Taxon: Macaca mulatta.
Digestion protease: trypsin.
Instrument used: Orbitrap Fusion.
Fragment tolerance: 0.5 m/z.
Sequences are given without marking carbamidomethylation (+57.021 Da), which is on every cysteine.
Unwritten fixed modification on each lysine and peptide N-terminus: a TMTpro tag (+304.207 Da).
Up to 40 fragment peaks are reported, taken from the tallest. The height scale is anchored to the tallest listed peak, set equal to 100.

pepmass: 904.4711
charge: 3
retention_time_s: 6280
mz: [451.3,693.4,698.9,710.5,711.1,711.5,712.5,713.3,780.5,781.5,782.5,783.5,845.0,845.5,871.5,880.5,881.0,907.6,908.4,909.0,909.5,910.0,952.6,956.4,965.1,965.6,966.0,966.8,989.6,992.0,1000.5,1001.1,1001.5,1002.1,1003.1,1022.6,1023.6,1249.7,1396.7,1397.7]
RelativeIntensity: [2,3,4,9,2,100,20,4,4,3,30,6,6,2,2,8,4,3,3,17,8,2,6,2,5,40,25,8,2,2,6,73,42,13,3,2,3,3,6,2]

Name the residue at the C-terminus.
That is lysine (K).

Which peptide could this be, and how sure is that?
  ADAMTLDGGLM[Oxidation]YEAGLAPYK (0.99)

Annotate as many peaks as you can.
{"451.3": "y1 +K", "711.5": "y3 +PY", "782.5": "y4 +A", "952.6": "y6 +GL", "1023.6": "y7 +A", "693.4": "b4", "907.6": "b6 +TL", "1022.6": "b7 +D", "1249.7": "b10 +GGL", "1396.7": "b11 +M[Oxidation]", "698.9": "b11++", "780.5": "b12++ +Y", "845.0": "b13++ +E", "880.5": "b14++ +A", "909.0": "b15++ +G", "965.6": "b16++ +L", "1001.1": "b17++ +A", "871.5": "b14-H2O++", "992.0": "b17-H2O++", "712.5": "y3 isotope", "783.5": "y4 isotope", "1397.7": "b11 isotope"}

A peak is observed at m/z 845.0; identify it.
The peak at m/z 845.0 is assigned to b13++, which represents the first 13 residues (ADAMTLDGGLMYE), charge 2+.

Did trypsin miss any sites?
There are none.

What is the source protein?
Lactotransferrin (LTF, F7BYZ5), residues 73 to 92; the same sequence is also encoded elsewhere (other genes: 1).

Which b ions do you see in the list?
b4, b6, b7, b10, b11, b12, b13, b14, b15, b16 and b17.